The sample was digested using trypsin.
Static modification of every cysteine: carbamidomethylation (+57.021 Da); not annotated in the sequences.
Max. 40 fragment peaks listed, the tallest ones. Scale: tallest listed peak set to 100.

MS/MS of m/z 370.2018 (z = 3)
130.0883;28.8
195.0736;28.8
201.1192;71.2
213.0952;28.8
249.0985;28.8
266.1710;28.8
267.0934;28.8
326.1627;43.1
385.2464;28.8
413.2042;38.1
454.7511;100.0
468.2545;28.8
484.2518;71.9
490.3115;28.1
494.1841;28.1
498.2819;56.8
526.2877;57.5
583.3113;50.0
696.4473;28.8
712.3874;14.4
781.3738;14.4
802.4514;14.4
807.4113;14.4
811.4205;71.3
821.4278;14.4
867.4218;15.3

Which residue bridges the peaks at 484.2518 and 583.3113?
The separation is 99.0595, consistent with valine (V) at residue mass 99.0684.

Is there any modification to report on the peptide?
No, there is none to report.

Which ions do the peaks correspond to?
484.2518 y4, 583.3113 y5 +V, 811.4205 y7 +DI, 454.7511 y8++ +P, 201.1192 b2 +LS, 413.2042 b4 +PD, 526.2877 b5 +I, 130.0883 y1-NH3, 807.4113 b8-H2O

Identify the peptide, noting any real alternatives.
LSPDIVAEHK
Estimated probability: 99%
Alternatives: -

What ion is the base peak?
Ion: y8++. m/z: 454.7511. Corresponds to the last 8 residues (PDIVAEHK), charge 2+.

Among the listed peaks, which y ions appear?
y4, y5, y7 and y8.

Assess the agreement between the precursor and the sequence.
Using the theoretical m/z of 370.2048, one obtains an error of -8.0 ppm.